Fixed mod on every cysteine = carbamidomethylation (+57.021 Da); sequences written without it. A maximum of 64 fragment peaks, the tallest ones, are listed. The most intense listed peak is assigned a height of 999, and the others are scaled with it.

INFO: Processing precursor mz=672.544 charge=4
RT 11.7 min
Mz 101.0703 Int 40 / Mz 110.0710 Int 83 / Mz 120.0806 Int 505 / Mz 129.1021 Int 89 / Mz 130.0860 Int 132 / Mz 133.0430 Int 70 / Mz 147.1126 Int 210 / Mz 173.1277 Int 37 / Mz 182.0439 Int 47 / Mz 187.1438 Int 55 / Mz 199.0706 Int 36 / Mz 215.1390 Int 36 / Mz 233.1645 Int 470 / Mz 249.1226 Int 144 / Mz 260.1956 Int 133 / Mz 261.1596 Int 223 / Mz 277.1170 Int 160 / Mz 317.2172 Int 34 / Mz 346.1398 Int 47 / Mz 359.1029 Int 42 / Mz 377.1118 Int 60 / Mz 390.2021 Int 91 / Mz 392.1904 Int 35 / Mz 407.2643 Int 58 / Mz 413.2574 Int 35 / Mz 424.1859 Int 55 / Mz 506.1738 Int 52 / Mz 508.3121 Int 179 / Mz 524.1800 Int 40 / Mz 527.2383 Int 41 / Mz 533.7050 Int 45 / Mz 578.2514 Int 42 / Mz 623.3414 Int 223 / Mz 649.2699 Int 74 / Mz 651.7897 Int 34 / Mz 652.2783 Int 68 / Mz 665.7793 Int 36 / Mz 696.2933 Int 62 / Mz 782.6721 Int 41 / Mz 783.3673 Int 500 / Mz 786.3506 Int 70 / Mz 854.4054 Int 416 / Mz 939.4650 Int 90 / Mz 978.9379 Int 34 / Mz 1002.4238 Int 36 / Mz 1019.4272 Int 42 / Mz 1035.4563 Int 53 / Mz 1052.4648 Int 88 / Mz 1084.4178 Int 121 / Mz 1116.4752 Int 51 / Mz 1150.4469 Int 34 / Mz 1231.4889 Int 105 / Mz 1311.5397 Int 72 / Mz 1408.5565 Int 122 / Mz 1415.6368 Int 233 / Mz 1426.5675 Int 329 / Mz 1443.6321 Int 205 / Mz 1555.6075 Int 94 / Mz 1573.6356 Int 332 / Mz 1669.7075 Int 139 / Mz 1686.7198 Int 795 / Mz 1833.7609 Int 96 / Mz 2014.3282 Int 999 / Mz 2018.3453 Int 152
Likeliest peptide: LFEFMHETHDGVQDM(ox)ACDTFIK (very high, 99%)
PTMs: oxidation on M15; Formula: C117H171N29O38S3; Theoretical neutral mass: 2686.1502 Da; Matched intensity: 63%; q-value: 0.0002
Annotation: 101.0703 immonium Q | 110.0710 immonium H | 120.0806 immonium F | 129.1021 y1-H2O | 130.0860 y1-NH3 | 133.0430 immonium C(cam) | 147.1126 y1 | 233.1645 a2 | 249.1226 internal TF | 260.1956 y2 | 261.1596 b2 | 277.1170 internal FE | 359.1029 internal CDT-H2O | 377.1118 internal CDT | 390.2021 b3 | 392.1904 y6++ | 407.2643 y3 | 424.1859 internal FEF | 508.3121 y4 | 524.1800 internal CDTF | 623.3414 y5 | 783.3673 y6 | 786.3506 b13++ | 854.4054 y7 | 1035.4563 b8 | 1052.4648 y9-CH4SO | 1116.4752 y9 | 1415.6368 a12 | 1443.6321 b12 | 1669.7075 b14-NH3 | 1686.7198 b14 | 1833.7609 b15

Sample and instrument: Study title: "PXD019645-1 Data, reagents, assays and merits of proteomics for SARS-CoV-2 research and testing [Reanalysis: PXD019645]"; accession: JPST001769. Enzyme used for proteolysis: trypsin. The mass spectrometer was Orbitrap Fusion Lumos.